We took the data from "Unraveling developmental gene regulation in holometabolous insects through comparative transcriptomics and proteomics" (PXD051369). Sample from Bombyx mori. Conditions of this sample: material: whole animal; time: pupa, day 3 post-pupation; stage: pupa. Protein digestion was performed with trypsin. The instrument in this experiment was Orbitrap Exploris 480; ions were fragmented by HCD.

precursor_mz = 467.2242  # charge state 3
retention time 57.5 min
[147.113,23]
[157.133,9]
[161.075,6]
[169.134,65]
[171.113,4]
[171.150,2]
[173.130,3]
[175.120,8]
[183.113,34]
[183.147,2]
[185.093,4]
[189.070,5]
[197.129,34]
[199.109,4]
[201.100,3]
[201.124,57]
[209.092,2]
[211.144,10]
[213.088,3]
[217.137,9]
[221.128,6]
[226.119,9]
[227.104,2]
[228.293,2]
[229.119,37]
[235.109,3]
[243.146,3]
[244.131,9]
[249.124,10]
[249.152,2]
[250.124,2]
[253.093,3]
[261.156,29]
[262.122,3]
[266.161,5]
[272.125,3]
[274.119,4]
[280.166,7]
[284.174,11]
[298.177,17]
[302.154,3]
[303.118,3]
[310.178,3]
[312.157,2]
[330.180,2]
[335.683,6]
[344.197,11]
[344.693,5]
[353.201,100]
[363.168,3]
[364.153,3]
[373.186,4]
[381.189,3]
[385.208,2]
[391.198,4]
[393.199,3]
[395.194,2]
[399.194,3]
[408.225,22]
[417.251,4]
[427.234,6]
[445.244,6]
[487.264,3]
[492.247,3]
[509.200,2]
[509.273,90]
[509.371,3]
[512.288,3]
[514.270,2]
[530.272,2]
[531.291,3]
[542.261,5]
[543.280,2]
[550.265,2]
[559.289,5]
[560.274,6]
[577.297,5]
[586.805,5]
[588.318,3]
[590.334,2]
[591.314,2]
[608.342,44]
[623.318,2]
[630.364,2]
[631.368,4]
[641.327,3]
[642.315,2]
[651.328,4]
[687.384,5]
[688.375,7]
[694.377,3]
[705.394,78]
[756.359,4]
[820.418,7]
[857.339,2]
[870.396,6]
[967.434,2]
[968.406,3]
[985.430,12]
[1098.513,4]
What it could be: {"LGMIDNDELDHK": 0.90}
Mods: none | Calculated mass: 1398.6449 Da | Precursor error: +4.2 ppm | Matched intensity: 9% | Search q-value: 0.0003 | Species: Bombyx mori | Precursor neutral mass: 1398.651 Da | Order taken from the database: L1-G2
Peak annotations:
y1	147.113
y8	985.430
y2	284.174
y7	870.396
y2-H2O	266.161
y9	1098.513
y6	756.359
b2	171.113
y4	512.288
b3	302.154
y5	641.327
y3	399.194
y8-NH3	968.406
y3-H2O	381.189
y5-H2O^2	312.157
y5-H2O	623.318
b5	530.272